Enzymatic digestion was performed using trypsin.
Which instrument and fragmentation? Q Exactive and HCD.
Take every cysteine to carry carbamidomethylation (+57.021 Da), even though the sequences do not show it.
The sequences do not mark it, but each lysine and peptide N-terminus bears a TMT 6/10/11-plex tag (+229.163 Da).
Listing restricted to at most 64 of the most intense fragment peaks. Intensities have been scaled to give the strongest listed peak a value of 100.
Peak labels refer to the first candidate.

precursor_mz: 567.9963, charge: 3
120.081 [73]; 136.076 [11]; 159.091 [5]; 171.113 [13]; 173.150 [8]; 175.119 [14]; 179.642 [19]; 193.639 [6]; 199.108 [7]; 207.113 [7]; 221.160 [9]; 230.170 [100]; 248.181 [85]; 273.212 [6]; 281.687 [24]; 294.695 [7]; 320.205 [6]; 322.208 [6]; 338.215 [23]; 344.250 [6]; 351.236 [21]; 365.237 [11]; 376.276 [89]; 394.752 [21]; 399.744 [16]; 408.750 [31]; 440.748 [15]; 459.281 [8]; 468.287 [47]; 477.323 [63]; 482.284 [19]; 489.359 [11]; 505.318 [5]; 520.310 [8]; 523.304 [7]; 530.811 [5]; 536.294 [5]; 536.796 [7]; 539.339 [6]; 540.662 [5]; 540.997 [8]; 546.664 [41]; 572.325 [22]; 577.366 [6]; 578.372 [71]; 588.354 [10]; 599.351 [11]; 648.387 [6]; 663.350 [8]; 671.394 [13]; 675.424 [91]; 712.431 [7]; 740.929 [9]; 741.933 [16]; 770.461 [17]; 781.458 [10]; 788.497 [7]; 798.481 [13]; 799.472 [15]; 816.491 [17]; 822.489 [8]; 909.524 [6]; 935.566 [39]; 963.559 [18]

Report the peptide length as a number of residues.
The peptide is 10 residues long.

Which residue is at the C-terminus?
It is lysine (K).

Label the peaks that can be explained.
y1 +K at 376.28 | y2 +T at 477.32 | y3 +T at 578.37 | y4 +P at 675.42 | y4++ at 338.22 | y5 +F at 822.49 | y6 +S at 909.52 | b1++ +R at 193.64 | b5++ at 440.75 | b3-NH3 at 663.35 | b5-CH4SO at 816.49 | b6-CH4SO at 963.56 | precursor-CH4SO+++ at 546.66 | F immonium at 120.08 | whole tag at 230.17

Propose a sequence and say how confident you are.
RM[Oxidation]FLSFPTTK
Chance of being right: 99%

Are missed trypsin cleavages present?
The number of missed sites is 1: after R1.

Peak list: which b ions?
b1 and b5.